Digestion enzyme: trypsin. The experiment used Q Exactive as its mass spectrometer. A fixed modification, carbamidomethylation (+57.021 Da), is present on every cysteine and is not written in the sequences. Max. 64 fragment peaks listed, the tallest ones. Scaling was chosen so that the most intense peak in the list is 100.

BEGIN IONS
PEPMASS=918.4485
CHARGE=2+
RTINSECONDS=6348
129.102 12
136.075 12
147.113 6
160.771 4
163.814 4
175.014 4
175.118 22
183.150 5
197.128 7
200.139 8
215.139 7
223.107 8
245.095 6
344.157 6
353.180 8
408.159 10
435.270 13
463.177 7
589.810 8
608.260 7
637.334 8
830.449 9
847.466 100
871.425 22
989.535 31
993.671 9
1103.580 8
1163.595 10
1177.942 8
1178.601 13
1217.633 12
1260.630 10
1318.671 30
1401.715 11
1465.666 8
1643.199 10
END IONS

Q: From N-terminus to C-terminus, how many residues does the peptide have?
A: Length: 16 residues.

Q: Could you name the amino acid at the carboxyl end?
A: Arginine (R)

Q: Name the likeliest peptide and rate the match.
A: EIQM[Oxidation]TNNAAPLSDIFR
Estimated probability: 0.99
Also possible: none close

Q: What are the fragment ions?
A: 175.118 y1 | 215.139 a2 | 353.180 b3-H2O | 435.270 y3 | 637.334 y5 | 847.466 y7 | 989.535 y9 | 1103.580 y10 | 1217.633 y11 | 1318.671 y12 | 1401.715 y13-CH4SO

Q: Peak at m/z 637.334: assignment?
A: The ion y5 gives the peak at m/z 637.334; it corresponds to the last 5 residues (SDIFR), charge 1+.

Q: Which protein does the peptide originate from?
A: Uncharacterized protein (MEDL_49841, A0A8S3TUS9), residues 556 to 571; number of other genes with the same peptide: 2.

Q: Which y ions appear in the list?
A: y1, y3, y5, y7, y9, y10, y11 and y12.

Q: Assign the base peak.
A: The signal at m/z 847.466 is annotated y7: the last 7 residues (PLSDIFR), charge 1+.